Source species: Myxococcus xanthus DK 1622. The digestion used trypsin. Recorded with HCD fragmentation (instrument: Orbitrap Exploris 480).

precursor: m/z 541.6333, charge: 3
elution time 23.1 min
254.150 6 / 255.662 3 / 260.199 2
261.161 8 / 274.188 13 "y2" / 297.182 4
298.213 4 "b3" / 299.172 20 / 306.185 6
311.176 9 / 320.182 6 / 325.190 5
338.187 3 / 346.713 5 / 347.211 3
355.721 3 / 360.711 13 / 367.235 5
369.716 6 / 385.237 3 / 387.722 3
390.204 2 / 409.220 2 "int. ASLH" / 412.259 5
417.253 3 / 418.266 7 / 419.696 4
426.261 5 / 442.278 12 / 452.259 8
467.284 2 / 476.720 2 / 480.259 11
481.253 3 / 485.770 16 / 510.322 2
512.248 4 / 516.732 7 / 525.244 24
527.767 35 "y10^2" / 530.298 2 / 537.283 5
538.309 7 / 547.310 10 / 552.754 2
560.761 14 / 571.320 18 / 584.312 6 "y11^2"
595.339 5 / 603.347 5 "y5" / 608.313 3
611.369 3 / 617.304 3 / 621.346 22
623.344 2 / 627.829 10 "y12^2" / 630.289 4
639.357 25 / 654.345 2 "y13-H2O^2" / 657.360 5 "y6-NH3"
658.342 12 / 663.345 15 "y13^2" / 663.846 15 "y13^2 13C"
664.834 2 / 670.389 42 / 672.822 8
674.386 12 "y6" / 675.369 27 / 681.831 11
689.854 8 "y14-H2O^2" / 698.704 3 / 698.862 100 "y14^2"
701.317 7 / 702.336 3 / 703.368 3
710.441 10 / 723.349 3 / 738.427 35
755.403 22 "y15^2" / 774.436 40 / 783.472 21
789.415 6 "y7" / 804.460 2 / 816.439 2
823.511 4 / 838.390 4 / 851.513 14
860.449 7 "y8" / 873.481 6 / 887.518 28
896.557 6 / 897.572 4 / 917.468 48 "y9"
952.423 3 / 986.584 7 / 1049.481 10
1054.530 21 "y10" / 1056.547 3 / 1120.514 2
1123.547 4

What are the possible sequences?
#1 LLAASLHGADASLEVR | 99%
Another precursor seems to contribute: GRGPVATVLVQEGTLK (3+), giving 260.199 is y2, 418.266 is y4, 538.309 is b6, 547.310 is y5, 639.357 is b7, 675.369 is y6, 738.427 is b8, 774.436 is y7, 851.513 is b9, 887.518 is y8, 986.584 is y9